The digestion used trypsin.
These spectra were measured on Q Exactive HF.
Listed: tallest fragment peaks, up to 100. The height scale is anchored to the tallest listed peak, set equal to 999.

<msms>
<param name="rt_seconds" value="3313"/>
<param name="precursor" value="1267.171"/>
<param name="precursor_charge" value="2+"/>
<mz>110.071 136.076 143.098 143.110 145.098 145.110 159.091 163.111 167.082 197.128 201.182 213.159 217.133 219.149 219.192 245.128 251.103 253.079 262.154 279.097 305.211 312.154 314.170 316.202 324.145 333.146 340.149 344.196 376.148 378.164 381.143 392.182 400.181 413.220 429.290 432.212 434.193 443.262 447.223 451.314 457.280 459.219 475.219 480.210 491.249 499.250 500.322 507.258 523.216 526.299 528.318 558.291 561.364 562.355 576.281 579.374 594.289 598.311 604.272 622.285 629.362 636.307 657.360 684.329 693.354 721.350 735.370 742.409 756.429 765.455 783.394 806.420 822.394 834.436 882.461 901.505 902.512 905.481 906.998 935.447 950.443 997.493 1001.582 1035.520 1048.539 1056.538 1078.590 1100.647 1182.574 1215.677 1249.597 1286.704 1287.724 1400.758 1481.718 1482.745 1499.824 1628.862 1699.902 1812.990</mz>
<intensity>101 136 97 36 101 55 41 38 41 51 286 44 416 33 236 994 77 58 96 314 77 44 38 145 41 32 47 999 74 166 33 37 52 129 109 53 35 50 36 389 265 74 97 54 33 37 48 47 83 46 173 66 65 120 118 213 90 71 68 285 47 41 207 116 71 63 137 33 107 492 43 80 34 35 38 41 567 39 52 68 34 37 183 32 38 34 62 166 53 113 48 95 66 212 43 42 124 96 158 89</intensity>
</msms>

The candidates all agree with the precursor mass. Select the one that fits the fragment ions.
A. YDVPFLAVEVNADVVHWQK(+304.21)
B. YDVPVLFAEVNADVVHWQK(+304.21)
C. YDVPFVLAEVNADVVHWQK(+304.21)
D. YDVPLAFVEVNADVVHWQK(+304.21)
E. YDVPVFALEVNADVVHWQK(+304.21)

Best fit: C
The matched b and y ions number 19 for A, 18 for B, 22 for C, 17 for D and 19 for E.

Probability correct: 99%
Identified fragments: imm. H at 110.071, imm. Y at 136.076, imm. W at 159.091, a2 at 251.103, b2 at 279.097, intact tag at 305.211, int DVP at 312.154, int LAE at 314.170, int VPF at 344.196, b3 at 378.164, int VNAD at 400.181, int VPFV at 443.262, a4 at 447.223, y1 at 451.314, int PFVL at 457.280, int DVPF at 459.219, b4 at 475.219, int PFVLA at 528.318, y2-H2O at 561.364, y2-NH3 at 562.355, y2 at 579.374, a5 at 594.289, b5-H2O at 604.272, b5 at 622.285, int PFVLAE at 657.360, a6 at 693.354, b6 at 721.350, y3 at 765.455, y11-NH3++ at 806.420, b7 at 834.436, y4 at 902.512, b8 at 905.481, y13++ at 906.998, y5 at 1001.582, y16++ at 1078.590, y6 at 1100.647, y7 at 1215.677, y8 at 1286.704, y9 at 1400.758, y10 at 1499.824, y11 at 1628.862, y12 at 1699.902, y13 at 1812.990